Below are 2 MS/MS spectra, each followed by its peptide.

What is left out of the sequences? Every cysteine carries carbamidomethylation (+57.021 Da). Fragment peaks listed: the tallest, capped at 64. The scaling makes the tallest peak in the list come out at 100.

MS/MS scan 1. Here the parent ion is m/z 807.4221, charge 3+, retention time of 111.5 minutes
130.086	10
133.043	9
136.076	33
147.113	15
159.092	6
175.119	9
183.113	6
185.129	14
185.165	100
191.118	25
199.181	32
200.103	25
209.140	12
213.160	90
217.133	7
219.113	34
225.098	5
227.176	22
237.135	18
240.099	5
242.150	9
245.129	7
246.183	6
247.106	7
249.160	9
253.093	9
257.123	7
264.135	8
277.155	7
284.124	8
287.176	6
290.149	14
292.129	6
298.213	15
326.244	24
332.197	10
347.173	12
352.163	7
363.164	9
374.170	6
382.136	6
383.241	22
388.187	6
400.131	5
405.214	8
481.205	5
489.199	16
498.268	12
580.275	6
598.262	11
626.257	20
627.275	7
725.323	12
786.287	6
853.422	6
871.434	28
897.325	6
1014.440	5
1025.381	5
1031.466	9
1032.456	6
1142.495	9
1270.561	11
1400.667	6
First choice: LVLIAFAQYLQQCPFEDHVK isolated at M+1
Posterior probability: 0.90
Order not fixed by the main ion series: L1-V2, I4-Y9, L10-Q12, P14-E16
Assigned peaks:
130.09 y1-NH3
133.04 immonium C(cam)
136.08 immonium Y
147.11 y1
185.13 internal IA
185.17 a2
191.12 internal AF-CO
199.18 internal LI-CO
200.10 internal AQ
209.14 internal HV-CO
213.16 b2
217.13 internal PF-CO
219.11 internal AF
225.10 internal DH-CO
227.18 internal LI
237.14 internal HV
242.15 internal LQ
245.13 internal PF
246.18 y2
249.16 internal YL-CO
253.09 internal DH
264.14 internal QY-CO
277.16 internal YL
290.15 internal AFA
292.13 internal QY
298.21 internal LIA
326.24 b3
332.20 internal IAF
347.17 internal FAQ
352.16 internal DHV
374.17 internal PFE
382.14 internal EDH
383.24 y3
405.21 internal QYL
481.21 internal EDHV
489.20 internal PFED
498.27 y4
626.26 internal PFEDH
725.32 internal PFEDHV
853.42 y7-H2O
871.43 y7
1014.44 y8-NH3
1031.47 y8
1142.50 y9-NH3
1270.56 y10-NH3
1400.67 y11

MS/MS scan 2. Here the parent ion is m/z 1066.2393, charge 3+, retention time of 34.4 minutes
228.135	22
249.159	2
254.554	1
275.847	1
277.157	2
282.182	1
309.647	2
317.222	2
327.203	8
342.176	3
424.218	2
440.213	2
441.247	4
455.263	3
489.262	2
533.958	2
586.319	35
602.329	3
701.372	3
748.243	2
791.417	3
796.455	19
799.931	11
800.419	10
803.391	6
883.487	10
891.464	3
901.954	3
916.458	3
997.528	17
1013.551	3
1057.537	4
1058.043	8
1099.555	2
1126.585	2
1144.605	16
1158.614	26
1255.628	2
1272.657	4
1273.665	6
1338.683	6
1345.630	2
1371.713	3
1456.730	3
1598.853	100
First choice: [Acetyl]-PTHFTVYTKGAGKAPLNVQFNSPLPGDAVK
Posterior probability: 0.90
Order not fixed by the main ion series: P1-P15, L16-N17, P23-L24, G26-D27, A28-K30
Assigned peaks:
228.14 internal LN
282.18 internal APL
317.22 y3
327.20 internal LNV
342.18 internal NVQ
440.21 internal PGDAV
455.26 internal LNVQ
489.26 y5
586.32 y6
791.42 b15-NH3++
796.46 y8
799.93 b15++
883.49 y9
997.53 y10
1099.56 b9-H2O
1126.59 y11-H2O
1144.61 y11
1255.63 y12-NH3
1272.66 y12
1273.67 y12 isotope
1371.71 y13
1598.85 b15

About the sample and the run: The sample was obtained from Homo sapiens. Precursors were fragmented using HCD.